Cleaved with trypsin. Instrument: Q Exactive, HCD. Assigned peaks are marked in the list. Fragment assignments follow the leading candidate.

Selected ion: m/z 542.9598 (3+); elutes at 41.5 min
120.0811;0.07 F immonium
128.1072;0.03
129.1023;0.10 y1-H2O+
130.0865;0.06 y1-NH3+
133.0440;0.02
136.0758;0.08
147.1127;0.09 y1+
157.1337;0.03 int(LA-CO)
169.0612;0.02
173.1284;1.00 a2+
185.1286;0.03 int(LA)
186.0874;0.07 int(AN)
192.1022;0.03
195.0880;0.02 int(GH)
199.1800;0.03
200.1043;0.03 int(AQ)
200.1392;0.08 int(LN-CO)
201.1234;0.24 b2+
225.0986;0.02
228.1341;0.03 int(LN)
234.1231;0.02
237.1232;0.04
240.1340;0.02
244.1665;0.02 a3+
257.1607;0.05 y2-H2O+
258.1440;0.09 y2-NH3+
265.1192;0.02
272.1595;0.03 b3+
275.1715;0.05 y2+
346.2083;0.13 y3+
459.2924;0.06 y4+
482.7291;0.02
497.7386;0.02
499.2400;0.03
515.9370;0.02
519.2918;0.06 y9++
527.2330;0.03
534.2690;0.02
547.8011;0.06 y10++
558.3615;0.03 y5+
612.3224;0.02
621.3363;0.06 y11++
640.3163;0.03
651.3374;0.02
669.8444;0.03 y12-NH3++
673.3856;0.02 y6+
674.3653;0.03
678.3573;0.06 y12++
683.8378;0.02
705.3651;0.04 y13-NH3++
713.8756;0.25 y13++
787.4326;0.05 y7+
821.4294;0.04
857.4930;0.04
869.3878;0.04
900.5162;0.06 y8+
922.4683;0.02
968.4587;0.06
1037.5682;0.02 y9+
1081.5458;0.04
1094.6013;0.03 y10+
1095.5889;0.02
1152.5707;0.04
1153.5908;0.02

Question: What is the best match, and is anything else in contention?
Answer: SLANFGHLNDVIAQK
Confidence in the match: 99%